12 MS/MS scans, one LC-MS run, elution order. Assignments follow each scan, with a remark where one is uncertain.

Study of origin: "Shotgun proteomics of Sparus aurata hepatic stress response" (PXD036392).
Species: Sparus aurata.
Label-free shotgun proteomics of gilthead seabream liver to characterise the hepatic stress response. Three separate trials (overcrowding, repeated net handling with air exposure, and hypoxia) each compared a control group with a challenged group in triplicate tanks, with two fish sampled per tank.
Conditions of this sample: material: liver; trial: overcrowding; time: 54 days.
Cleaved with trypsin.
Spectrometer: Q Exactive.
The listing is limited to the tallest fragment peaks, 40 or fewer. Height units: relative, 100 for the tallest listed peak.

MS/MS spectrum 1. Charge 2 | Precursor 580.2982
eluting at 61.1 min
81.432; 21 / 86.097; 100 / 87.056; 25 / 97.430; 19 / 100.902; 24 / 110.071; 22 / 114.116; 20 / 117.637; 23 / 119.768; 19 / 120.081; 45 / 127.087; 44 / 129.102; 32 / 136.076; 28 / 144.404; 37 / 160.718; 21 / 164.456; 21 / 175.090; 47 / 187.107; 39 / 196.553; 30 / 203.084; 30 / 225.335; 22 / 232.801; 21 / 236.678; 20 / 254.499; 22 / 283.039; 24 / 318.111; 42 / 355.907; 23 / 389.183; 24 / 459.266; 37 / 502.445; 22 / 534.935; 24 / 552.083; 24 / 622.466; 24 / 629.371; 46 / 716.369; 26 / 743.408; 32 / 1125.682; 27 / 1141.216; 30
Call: AMDVNGLAAAAR - 0.90
Modifications: none | Molecular formula: C47H82N16O16S | Theoretical neutral mass: 1158.5815 Da | Share of listed intensity explained: 32% | Cleavages seen: 5 of 11 | Organism: Sparus aurata | Precursor neutral mass: 1158.582 Da
Matched peaks: 86.097 is imm(L/I), 87.056 is imm(N), 175.090 is a2, 203.084 is b2, 318.111 is b3, 459.266 is y5, 629.371 is y7, 743.408 is y8

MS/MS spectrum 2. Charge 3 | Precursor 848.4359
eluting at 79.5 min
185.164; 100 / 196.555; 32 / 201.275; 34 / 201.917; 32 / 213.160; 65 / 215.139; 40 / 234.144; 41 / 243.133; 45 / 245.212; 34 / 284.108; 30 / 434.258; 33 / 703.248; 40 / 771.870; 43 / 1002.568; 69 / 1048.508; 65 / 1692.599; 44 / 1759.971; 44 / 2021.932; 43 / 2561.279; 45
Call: VILGEHDRQYNSEPIQVMSISK - 0.60
Precursor neutral mass: 2542.286 Da
Matched peaks: 185.164 is a2, 213.160 is b2, 234.144 is y2, 434.258 is y4, 1002.568 is y9

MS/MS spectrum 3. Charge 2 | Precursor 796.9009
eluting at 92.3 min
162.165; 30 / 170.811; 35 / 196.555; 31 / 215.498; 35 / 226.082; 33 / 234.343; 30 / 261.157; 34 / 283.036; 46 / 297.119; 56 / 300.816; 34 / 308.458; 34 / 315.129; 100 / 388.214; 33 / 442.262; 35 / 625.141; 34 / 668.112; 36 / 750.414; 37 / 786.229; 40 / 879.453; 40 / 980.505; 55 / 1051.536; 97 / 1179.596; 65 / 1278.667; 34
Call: ENAVQATELVSFER - 0.90
Modifications: none | Molecular formula: C68H109N19O25 | Theoretical neutral mass: 1591.7842 Da | Share of listed intensity explained: 51% | Cleavages seen: 6 of 13 | Precursor neutral mass: 1591.787 Da
Matched peaks: 226.082 is b2-H2O, 297.119 is b3-H2O, 315.129 is b3, 750.414 is y6, 879.453 is y7, 980.505 is y8, 1051.536 is y9, 1179.596 is y10, 1278.667 is y11

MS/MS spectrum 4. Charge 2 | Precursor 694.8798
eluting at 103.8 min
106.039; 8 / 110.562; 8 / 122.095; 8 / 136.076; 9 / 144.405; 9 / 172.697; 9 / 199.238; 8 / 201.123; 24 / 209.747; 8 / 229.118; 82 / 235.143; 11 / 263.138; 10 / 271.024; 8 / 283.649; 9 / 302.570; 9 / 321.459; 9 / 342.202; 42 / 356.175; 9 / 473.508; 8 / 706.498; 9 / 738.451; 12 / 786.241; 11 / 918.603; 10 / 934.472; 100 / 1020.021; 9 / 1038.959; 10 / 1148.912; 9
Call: DLLIPTYVANNR - 0.90
Modifications: none | Molecular formula: C62H101N17O19 | Theoretical neutral mass: 1387.7460 Da | Share of listed intensity explained: 61% | Cleavages seen: 3 of 11 | Organism: Sparus aurata | Precursor neutral mass: 1387.745 Da
Matched peaks: 136.076 is imm(Y), 201.123 is a2, 229.118 is b2, 235.143 is internal-YV-CO, 263.138 is internal-YV, 342.202 is b3, 934.472 is y8

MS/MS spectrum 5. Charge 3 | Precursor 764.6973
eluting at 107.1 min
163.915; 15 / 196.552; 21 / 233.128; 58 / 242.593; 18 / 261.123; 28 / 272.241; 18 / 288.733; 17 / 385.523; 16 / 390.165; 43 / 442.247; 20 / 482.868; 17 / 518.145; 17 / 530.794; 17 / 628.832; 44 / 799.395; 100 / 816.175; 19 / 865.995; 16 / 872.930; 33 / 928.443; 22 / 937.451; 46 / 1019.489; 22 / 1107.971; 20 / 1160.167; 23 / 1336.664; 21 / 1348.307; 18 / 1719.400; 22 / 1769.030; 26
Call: SAPYEFPEDSPIEQLEERR - 0.60
Precursor neutral mass: 2291.070 Da
Matched peaks: 390.165 is internal-PYE, 442.247 is y3-H2O, 628.832 is y10 2+, 799.395 is y13 2+, 872.930 is y14 2+, 928.443 is y15-H2O 2+, 937.451 is y15 2+

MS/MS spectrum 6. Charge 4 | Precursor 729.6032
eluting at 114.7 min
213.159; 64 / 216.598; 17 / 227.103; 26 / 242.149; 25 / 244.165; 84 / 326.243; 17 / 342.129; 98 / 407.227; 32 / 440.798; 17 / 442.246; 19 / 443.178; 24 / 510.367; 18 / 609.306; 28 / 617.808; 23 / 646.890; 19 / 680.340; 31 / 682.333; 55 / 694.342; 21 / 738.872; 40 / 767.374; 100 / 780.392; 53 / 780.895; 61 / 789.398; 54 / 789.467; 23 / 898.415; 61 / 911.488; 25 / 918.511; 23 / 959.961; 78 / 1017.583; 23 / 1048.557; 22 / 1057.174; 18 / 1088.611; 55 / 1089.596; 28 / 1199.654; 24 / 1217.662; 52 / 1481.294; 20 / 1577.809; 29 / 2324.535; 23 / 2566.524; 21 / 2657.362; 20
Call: ALEEGLRAAHGEEITPEDVMSAAMYPK - 0.99
Modifications: none | Molecular formula: C125H199N33O43S2 | Theoretical neutral mass: 2914.3841 Da | Share of listed intensity explained: 63% | Cleavages seen: 13 of 26 | Organism: Sparus aurata | Precursor neutral mass: 2914.384 Da
Matched peaks: 227.103 is internal-PE, 244.165 is y2, 342.129 is internal-PED, 407.227 is y3, 443.178 is internal-TPED, 609.306 is y5, 617.808 is b12 2+, 680.340 is y6, 682.333 is b13 2+, 738.872 is b14 2+, 767.374 is y7, 780.392 is b15-H2O 2+, 780.895 is b15-NH3 2+, 789.398 is b15 2+, 898.415 is y8, 911.488 is b9, 959.961 is b18 2+, 1048.557 is b10, 1577.809 is b15

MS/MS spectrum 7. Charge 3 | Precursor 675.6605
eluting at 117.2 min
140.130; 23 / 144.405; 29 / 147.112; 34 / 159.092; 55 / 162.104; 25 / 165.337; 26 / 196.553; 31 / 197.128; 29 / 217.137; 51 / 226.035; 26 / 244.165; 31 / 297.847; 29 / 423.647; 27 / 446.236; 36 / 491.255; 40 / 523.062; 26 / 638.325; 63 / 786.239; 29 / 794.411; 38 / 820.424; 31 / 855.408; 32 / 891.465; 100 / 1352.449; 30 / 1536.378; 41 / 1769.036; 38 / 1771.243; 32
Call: DGQTGDIGYLNPGVFTQSR - 0.60
Precursor neutral mass: 2023.960 Da
Matched peaks: 446.236 is y8 2+, 491.255 is y4, 638.325 is y5, 794.411 is y7, 891.465 is y8

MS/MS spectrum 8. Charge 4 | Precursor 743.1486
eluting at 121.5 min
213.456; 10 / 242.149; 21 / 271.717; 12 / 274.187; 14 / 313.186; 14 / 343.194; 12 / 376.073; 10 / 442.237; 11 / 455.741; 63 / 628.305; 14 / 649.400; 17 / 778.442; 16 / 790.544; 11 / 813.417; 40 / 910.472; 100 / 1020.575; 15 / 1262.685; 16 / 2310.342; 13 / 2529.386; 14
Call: AAVAWEPNKPLVIEEIEVAPPQANEVR - 0.60
Precursor neutral mass: 2968.565 Da
Matched peaks: 242.149 is b3, 274.187 is y2, 313.186 is b4, 455.741 is y8 2+, 628.305 is b6, 649.400 is internal-PNKPLV, 813.417 is y7, 910.472 is y8

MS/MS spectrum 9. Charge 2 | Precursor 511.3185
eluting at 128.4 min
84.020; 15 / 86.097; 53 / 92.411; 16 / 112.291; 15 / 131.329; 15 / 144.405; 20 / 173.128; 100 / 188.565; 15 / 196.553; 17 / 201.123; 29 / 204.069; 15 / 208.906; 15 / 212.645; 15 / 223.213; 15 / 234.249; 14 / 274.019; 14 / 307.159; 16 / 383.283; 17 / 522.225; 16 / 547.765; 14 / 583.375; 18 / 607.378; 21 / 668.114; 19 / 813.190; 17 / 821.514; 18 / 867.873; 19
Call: SLTLSLLFK - 0.90
Modifications: none | Molecular formula: C49H84N10O13 | Theoretical neutral mass: 1020.6219 Da | Share of listed intensity explained: 40% | Cleavages seen: 2 of 8 | Organism: Sparus aurata | Precursor neutral mass: 1020.622 Da
Matched peaks: 86.097 is imm(L/I), 173.128 is a2, 201.123 is b2, 607.378 is y5, 821.514 is y7

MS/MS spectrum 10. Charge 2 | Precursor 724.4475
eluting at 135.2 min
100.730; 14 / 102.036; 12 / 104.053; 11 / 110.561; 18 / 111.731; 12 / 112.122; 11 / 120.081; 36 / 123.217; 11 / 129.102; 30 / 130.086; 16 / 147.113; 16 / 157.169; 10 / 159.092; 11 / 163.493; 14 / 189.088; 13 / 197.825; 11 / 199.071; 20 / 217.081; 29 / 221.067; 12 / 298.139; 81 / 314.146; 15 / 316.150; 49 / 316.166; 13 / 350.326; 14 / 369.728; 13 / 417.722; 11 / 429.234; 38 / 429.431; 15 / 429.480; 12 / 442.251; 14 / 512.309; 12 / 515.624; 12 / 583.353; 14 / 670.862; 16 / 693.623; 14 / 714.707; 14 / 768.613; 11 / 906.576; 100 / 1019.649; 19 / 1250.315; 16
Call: DTVIIPLLHSVLK - 0.99
Modifications: none | Molecular formula: C68H118N16O18 | Theoretical neutral mass: 1446.8810 Da | Share of listed intensity explained: 50% | Cleavages seen: 6 of 12 | Precursor neutral mass: 1446.880 Da
Matched peaks: 129.102 is y1-H2O, 130.086 is y1-NH3, 147.113 is y1, 189.088 is a2, 199.071 is b2-H2O, 217.081 is b2, 298.139 is b3-H2O, 316.150 is b3, 429.234 is b4, 583.353 is y5, 906.576 is y8

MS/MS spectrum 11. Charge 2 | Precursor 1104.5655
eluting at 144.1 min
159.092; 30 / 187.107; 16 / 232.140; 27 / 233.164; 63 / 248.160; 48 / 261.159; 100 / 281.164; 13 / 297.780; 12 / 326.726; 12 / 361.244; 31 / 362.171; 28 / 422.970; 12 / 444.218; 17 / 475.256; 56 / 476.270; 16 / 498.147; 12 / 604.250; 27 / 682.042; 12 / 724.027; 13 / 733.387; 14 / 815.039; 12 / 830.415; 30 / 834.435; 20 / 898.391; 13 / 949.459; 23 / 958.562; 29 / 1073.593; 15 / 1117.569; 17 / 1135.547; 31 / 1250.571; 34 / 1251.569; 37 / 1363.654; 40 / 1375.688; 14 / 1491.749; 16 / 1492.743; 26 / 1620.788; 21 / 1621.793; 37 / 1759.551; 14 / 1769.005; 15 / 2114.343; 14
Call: IFVDIEKLDWDTAWDLTK - 0.99
Modifications: none | Molecular formula: C104H154N22O31 | Theoretical neutral mass: 2207.1150 Da | Share of listed intensity explained: 70% | Cleavages seen: 13 of 17 | Organism: Sparus aurata | Precursor neutral mass: 2207.116 Da
Matched peaks: 159.092 is imm(W), 233.164 is a2, 248.160 is y2, 261.159 is b2, 361.244 is y3, 362.171 is internal-FVD, 475.256 is b4, 476.270 is y4, 733.387 is y6, 834.435 is y7, 949.459 is y8, 958.562 is b8, 1073.593 is b9, 1135.547 is y9, 1250.571 is y10, 1251.569 is y10 13C, 1363.654 is y11, 1491.749 is y12, 1492.743 is y12 13C, 1620.788 is y13, 1621.793 is y13 13C

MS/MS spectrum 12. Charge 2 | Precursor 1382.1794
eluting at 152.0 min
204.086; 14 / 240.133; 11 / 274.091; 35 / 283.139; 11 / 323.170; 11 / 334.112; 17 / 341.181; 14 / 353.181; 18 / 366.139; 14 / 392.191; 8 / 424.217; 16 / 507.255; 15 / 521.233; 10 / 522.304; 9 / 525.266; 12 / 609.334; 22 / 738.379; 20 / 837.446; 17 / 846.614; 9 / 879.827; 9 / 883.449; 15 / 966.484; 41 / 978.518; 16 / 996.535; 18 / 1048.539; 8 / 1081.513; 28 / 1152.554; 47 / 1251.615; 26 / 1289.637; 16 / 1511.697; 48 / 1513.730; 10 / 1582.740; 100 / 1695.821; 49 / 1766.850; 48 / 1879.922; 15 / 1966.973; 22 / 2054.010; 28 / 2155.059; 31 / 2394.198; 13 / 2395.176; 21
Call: NAPSPAATSSLAIAEMVADEVESRFSL - 0.99
Modifications: none | Molecular formula: C118H191N31O43S | Theoretical neutral mass: 2762.3433 Da | Share of listed intensity explained: 72% | Cleavages seen: 18 of 26 | Organism: Sparus aurata | Precursor neutral mass: 2762.344 Da
Matched peaks: 240.133 is internal-PAA, 283.139 is b3, 341.181 is internal-PAAT, 353.181 is internal-APSP, 424.217 is internal-PSPAA, 521.233 is b6-NH3, 522.304 is y4, 525.266 is internal-PSPAAT, 609.334 is y5, 738.379 is y6, 837.446 is y7, 966.484 is y8, 1081.513 is y9, 1152.554 is y10, 1251.615 is y11, 1289.637 is y25 2+, 1511.697 is y13, 1582.740 is y14, 1695.821 is y15, 1766.850 is y16, 1879.922 is y17, 1966.973 is y18, 2054.010 is y19, 2394.198 is y23